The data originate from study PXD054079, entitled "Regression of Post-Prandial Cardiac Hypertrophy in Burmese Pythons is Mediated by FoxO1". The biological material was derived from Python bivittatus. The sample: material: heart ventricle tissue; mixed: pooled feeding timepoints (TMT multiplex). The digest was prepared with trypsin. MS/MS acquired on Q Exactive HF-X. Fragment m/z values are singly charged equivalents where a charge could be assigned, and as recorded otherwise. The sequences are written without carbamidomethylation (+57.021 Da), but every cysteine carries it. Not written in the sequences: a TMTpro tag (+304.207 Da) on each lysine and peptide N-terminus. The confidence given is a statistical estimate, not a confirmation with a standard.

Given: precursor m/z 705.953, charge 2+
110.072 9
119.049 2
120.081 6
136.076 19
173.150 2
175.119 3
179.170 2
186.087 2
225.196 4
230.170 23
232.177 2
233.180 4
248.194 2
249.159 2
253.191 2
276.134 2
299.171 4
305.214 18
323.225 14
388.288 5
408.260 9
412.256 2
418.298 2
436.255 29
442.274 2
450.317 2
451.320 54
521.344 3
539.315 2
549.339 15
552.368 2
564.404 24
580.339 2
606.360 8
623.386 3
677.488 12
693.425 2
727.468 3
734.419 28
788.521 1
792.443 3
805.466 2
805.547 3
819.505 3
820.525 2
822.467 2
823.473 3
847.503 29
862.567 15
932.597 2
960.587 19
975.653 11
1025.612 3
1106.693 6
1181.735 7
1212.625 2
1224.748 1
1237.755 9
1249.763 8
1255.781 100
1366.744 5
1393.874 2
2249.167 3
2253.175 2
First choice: MLGQLIK
Probability: 99%
Modified residues: only the fixed ones | Chemical formula: C52[13C]14H117N11[15N]4O15S | Calculated mass: 1409.8925 Da | Intensity explained: 51% | Bond coverage: 6 of 6 | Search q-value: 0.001 | From protein: Laminin subunit alpha-2 (LAMA2, A0A9F5ICV6) | Protein positions: 1136-1142 | Protein's organism: Python bivittatus | Precursor neutral mass: 1409.891 Da | Residues whose order the peaks leave open: none
Fragment ions: y1 at 451.320, y2 at 564.404, y3 at 677.488, y4 at 805.547, y5 at 862.567, y6 at 975.653, b1 at 436.255, b2 at 549.339, b3 at 606.360, b4 at 734.419, b5 at 847.503, b6 at 960.587, y4-NH3 at 788.521, a1 at 408.260, a2 at 521.344, a5 at 819.505, a6 at 932.597, GQ internal at 186.087, LGQ internal at 299.171, LGQL internal at 412.256, tag ion at 305.214